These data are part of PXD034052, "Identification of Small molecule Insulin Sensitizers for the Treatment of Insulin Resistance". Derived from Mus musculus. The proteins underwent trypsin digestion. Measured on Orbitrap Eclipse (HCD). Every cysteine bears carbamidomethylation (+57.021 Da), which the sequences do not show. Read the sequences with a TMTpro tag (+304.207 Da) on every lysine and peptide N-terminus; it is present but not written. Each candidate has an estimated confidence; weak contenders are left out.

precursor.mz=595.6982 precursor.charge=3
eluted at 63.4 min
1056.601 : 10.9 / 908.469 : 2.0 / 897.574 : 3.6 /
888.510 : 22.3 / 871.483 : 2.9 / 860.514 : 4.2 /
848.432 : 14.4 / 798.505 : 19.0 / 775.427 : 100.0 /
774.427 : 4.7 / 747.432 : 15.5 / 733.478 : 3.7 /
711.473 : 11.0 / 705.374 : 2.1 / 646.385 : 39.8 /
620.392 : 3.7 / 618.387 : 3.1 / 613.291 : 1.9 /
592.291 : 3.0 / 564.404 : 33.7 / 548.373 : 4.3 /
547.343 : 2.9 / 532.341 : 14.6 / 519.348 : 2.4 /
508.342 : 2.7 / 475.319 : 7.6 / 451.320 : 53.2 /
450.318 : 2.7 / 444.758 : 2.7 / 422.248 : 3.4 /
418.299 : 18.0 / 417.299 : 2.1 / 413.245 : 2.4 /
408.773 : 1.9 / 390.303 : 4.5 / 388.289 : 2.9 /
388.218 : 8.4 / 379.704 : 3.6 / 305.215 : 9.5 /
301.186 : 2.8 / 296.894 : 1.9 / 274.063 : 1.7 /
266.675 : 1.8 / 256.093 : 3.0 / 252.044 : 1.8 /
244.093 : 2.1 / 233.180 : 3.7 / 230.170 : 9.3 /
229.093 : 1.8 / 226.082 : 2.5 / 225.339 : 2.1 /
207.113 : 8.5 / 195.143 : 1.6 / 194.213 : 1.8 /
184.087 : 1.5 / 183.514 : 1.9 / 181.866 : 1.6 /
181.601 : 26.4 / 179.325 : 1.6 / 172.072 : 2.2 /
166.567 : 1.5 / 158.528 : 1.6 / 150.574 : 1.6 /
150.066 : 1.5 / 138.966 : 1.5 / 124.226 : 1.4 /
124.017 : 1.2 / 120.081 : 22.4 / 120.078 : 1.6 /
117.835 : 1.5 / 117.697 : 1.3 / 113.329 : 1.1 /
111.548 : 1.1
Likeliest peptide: LGGNEIVSFLK [0.99]
Modified residues: only the fixed ones
Calculated mass: 1784.0693 Da
Cleavages seen: 10 of 10
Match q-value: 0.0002
From protein: Dolichol-phosphate mannosyltransferase subunit 1 (Dpm1, O70152)
Measured neutral mass: 1784.073 Da
Residues the ladder does not order: none
Labelled peaks:
451.320	y1 +K
564.404	y2 +L
711.473	y3 +F
798.505	y4 +S
897.574	y5 +V
418.299	b1 +L
475.319	b2 +G
532.341	b3 +G
646.385	b4 +N
775.427	b5 +E
888.510	b6 +I
871.483	b6-NH3
1056.601	b8-H2O
390.303	a1
618.387	a4
747.432	a5
860.514	a6
172.072	int. GN
226.082	int. NE-H2O
229.093	int. GGN
244.093	int. NE
120.081	immonium F
305.215	tag ion